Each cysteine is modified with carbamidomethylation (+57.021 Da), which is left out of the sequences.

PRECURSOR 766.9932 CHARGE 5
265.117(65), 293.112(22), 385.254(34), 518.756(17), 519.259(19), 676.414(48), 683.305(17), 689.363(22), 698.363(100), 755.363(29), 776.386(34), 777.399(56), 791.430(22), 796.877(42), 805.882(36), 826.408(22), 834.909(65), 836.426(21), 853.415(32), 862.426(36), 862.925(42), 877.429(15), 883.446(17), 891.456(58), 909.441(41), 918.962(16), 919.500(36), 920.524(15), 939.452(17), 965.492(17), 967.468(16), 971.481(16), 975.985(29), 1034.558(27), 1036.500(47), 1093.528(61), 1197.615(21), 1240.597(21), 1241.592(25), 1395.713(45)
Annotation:
y3 +PLR: 385.254
y5 +YK: 676.414
y6 +D: 791.430
y8 +DK: 1034.558
y9 +Y: 1197.615
y11 +PT: 1395.713
y11^2: 698.363
y13^2 +GT: 777.399
y14^2 +D: 834.909
y15^2 +L: 891.456
b6: 683.305
b14^2: 755.363
b15^2 +T: 805.882
b16^2 +L: 862.426
b17^2 +L: 918.962
b18^2 +N: 975.985
b27^3: 971.481
y11-18^2: 689.363
y14-17^2: 826.408
b15-18^2: 796.877
b16-18^2: 853.415
b18-17^2: 967.468
internal TY: 265.117
b16^2 M+1: 862.925
Leading candidate: LDTTHN[Deamidated]GKPSQETVTLLNVLDGTPTYDKDYKPLR
Certainty: 0.80
Lower-ranked matches: anything else - 0.20
Precursor neutral mass: 3829.930 Da

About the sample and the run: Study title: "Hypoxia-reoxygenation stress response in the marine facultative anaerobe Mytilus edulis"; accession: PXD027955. Sample source (organism): Mytilus edulis. Sample conditions: material: digestive gland mitochondria; extract: phosphoprotein enrichment; treatment: normoxic control. Proteolysis was carried out with trypsin. Acquisition was done on Q Exactive.